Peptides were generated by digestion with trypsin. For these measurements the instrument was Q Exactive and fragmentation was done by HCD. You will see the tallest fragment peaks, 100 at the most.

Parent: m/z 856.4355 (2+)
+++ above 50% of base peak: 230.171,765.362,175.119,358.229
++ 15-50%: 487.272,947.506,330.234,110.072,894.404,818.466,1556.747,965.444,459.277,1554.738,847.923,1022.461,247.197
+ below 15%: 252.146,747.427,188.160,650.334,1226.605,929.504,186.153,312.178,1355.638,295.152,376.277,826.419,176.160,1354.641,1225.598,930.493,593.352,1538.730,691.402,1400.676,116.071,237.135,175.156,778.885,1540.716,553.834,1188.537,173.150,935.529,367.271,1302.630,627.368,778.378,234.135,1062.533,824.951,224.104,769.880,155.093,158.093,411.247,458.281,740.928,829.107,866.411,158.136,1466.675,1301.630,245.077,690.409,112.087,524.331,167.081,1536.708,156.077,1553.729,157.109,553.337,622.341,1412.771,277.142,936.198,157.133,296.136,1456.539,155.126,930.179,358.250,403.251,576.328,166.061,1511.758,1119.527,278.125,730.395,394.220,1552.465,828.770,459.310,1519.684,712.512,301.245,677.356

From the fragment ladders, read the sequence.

With a charge of 2+, the precursor at m/z 856.4355 amounts to 1710.856 Da as a neutral molecule.

y series, C-terminal end first, starting from the mass of water plus a proton (19.018):
y1 175.119: +156.101 = R
y2 312.178: +137.059 = H
y3 411.247: +99.069 = V
y4 524.331: +113.084 = L/I
y5 593.352: +69.021 = S(-18.01)
y6 690.409: +97.057 = P
y7 747.427: +57.018 = G
y8 818.466: +71.039 = A
y9 947.506: +129.040 = E
y10 1062.533: +115.027 = D
y11 1225.598: +163.065 = Y
y12 1354.641: +129.043 = E
Step from the last y ion to MH+: 357.22 = Q with the terminal +229.16

b series, read from the N-terminus, beginning at a proton (1.007):
b1 358.229: +357.222 = Q with the terminal +229.16
b2 487.272: +129.043 = E
b3 650.334: +163.062 = Y
b4 765.362: +115.028 = D
b5 894.404: +129.042 = E
b6 965.444: +71.040 = A
b7 1022.461: +57.017 = G
b8 1119.527: +97.066 = P
b9 1188.537: +69.010 = S(-18.01)
b10 1301.630: +113.093 = L/I
From the last b ion up to MH+ less water: 392.22 = a stretch of undetermined residues

The spectrum is assigned to (+229.16)-QEYDEAGPS(-18.01)IVHR, calculated mass 1710.853 Da. Caveat: nothing in these steps tells L from I.

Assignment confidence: 90%
Ions assigned: 110.072 is imm H, 112.087 is imm R-NH3, 157.109 is y1-H2O+, 158.093 is y1-NH3+, 167.081 is int. PS(-18.01), 175.119 is y1+, 224.104 is int. GPS(-18.01), 230.171 is tag ion, 237.135 is int. VH, 245.077 is int. DE, 295.152 is y2-NH3+, 312.178 is y2+, 330.234 is a1+, 358.229 is b1+, 394.220 is y3-NH3+, 411.247 is y3+, 459.277 is a2+, 487.272 is b2+, 524.331 is y4+, 576.328 is y5-NH3+, 593.352 is y5+, 622.341 is a3+, 650.334 is b3+, 690.409 is y6+, 730.395 is y7-NH3+, 747.427 is y7+, 765.362 is b4+, 818.466 is y8+, 847.923 is parent-NH3++, 866.411 is a5+, 894.404 is b5+, 929.504 is y9-H2O+, 947.506 is y9+, 965.444 is b6+, 1022.461 is b7+, 1062.533 is y10+, 1119.527 is b8+, 1188.537 is b9+, 1225.598 is y11+, 1226.605 is y11+ iso1, 1301.630 is b10+, 1354.641 is y12+, 1355.638 is y12+ iso1